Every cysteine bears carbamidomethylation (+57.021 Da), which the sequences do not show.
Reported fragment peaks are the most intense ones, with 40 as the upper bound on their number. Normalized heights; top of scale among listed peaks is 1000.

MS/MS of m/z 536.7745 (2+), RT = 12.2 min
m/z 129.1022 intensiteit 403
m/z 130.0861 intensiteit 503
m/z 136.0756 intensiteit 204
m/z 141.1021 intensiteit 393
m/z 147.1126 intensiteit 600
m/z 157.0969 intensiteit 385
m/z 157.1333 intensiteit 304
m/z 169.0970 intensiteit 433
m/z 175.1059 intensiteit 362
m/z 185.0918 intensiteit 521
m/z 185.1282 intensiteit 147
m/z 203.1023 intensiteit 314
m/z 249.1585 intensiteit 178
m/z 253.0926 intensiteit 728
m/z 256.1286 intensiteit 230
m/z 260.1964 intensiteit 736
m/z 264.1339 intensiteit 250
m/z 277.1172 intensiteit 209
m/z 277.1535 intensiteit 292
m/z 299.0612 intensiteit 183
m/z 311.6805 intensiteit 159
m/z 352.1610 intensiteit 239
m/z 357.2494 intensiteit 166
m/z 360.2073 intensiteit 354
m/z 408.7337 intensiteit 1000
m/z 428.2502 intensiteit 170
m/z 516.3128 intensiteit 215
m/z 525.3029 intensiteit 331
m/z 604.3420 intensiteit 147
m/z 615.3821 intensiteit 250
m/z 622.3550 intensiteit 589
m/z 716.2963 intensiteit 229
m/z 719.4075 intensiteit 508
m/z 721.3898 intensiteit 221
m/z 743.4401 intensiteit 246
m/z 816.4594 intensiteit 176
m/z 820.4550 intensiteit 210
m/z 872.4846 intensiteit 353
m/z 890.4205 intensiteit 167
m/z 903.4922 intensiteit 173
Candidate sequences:
  DHVYSNPIK (99%)
Modified residues: none | Calculated mass: 1071.5349 Da | Mass error: -0.4 ppm | Explained intensity: 32% | Backbone bonds with an ion: 5 of 8
Assignments:
m/z 129.1022 intensiteit 403 y1-H2O
m/z 130.0861 intensiteit 503 y1-NH3
m/z 136.0756 intensiteit 204 immonium Y
m/z 141.1021 intensiteit 393 unknown
m/z 147.1126 intensiteit 600 y1
m/z 157.0969 intensiteit 385 unknown
m/z 157.1333 intensiteit 304 unknown
m/z 169.0970 intensiteit 433 unknown
m/z 175.1059 intensiteit 362 unknown
m/z 185.0918 intensiteit 521 unknown
m/z 185.1282 intensiteit 147 unknown
m/z 203.1023 intensiteit 314 unknown
m/z 249.1585 intensiteit 178 unknown
m/z 253.0926 intensiteit 728 b2
m/z 256.1286 intensiteit 230 unknown
m/z 260.1964 intensiteit 736 y2
m/z 264.1339 intensiteit 250 unknown
m/z 277.1172 intensiteit 209 unknown
m/z 277.1535 intensiteit 292 unknown
m/z 299.0612 intensiteit 183 unknown
m/z 311.6805 intensiteit 159 unknown
m/z 352.1610 intensiteit 239 b3
m/z 357.2494 intensiteit 166 y3
m/z 360.2073 intensiteit 354 unknown
m/z 408.7337 intensiteit 1000 unknown
m/z 428.2502 intensiteit 170 unknown
m/z 516.3128 intensiteit 215 unknown
m/z 525.3029 intensiteit 331 unknown
m/z 604.3420 intensiteit 147 unknown
m/z 615.3821 intensiteit 250 unknown
m/z 622.3550 intensiteit 589 unknown
m/z 716.2963 intensiteit 229 b6
m/z 719.4075 intensiteit 508 unknown
m/z 721.3898 intensiteit 221 y6
m/z 743.4401 intensiteit 246 unknown
m/z 816.4594 intensiteit 176 unknown
m/z 820.4550 intensiteit 210 y7
m/z 872.4846 intensiteit 353 unknown
m/z 890.4205 intensiteit 167 unknown
m/z 903.4922 intensiteit 173 unknown
Probable co-eluting peptide: APSPPPPPPSK/2 at m/z 536.30, with 169.0970 [b2] | 256.1286 [b3] | 428.2502 [y4] | 525.3029 [y5] | 622.3550 [y6] | 719.4075 [y7] | 816.4594 [y8] | 903.4922 [y9]

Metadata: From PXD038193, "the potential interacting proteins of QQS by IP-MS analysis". Origin (species): Arabidopsis thaliana. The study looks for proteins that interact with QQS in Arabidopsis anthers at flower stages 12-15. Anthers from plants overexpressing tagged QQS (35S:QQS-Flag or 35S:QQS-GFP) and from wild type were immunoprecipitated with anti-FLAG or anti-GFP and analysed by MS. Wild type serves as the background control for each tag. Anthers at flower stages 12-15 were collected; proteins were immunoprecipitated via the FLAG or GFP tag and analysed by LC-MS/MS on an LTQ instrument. Sample details: material: anthers; time: flower stage 12-15; genotype: QQS overexpression (35S:QQS-Flag); extract: anti-FLAG immunoprecipitation. Proteins were cut into peptides with trypsin. Fragmentation by HCD; spectra measured on LTQ.